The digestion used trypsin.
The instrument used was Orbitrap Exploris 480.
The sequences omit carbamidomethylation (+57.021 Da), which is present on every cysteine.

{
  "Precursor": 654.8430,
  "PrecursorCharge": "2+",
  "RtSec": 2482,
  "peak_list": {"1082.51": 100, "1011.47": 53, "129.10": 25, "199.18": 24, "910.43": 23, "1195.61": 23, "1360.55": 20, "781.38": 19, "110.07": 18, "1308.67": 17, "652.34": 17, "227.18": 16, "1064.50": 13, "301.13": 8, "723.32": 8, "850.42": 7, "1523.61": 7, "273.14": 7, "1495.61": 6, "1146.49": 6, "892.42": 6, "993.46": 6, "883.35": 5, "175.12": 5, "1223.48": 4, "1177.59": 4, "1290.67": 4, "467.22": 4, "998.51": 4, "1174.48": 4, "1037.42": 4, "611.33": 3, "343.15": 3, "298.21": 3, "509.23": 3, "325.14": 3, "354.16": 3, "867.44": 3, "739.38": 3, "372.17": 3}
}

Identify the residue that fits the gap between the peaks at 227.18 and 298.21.
The residue mass of alanine (A) is 71.04, which matches the gap of 71.03.

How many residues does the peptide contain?
Peptide length = 11 residues.

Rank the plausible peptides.
LLATEEGKYER [99%]

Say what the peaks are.
y9 at 1082.51 | y8 at 1011.47 | a2 at 199.18 | y7 at 910.43 | y6 at 781.38 | prec at 1308.67 | y5 at 652.34 | b2 at 227.18 | y9-H2O at 1064.50 | y7-H2O at 892.42 | y8-H2O at 993.46 | y1 at 175.12 | y10-H2O at 1177.59 | y3 at 467.22 | b3 at 298.21
Another precursor seems to contribute: LKLEQEEQVQQAQQHK, 3+, precursor 655.34. Ions: y5 at 611.33 | y6 at 739.38 | y7 at 867.44 | b8 at 998.51